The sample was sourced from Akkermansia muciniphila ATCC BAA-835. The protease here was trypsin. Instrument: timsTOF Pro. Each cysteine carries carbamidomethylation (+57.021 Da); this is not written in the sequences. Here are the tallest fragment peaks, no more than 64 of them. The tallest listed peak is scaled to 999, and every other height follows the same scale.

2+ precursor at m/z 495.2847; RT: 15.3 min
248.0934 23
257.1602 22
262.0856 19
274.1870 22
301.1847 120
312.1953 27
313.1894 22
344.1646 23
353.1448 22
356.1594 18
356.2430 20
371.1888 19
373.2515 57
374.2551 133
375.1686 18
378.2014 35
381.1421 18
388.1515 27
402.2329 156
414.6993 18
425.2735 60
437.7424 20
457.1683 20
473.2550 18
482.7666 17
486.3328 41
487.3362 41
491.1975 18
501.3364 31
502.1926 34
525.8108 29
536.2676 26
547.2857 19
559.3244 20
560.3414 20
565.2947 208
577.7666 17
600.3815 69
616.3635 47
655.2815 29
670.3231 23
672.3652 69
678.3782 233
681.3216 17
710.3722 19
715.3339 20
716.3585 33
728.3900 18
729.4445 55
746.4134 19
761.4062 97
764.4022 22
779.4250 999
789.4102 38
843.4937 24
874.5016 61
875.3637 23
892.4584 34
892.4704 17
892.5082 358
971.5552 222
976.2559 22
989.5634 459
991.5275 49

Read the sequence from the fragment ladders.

Precursor m/z 495.2847 at 2+ works out to 988.555 Da neutral mass.

y series, read from the C-terminus, beginning at water plus a proton (19.018):
y? 301.1847: +282.1669 = a gap, not read here
y? 402.2329: +101.0482 = T
y? 565.2947: +163.0618 = Y
y? 678.3782: +113.0835 = L/I
y? 779.4250: +101.0468 = T
y? 892.5082: +113.0832 = L/I
Going from the last y ion to the whole peptide (MH+): 97.05 = P

So far the sequence reads PLTLYT[gap 282.1669], with masses in place of the unread parts. Mass does not tell L from I, so L stands for either.

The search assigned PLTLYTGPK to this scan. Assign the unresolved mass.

282.1669 Da is GPK, whose residues add up to 282.169.
Calculated mass 988.559 Da; observed 988.555 Da.

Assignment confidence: 0.99
Annotated peaks: 301.1847 y3, 378.2014 internal TLY, 402.2329 y4, 425.2735 b4, 547.2857 y5-H2O, 565.2947 y5, 678.3782 y6, 728.3900 b7-H2O, 779.4250 y7, 874.5016 y8-H2O, 892.5082 y8, 989.5634 precursor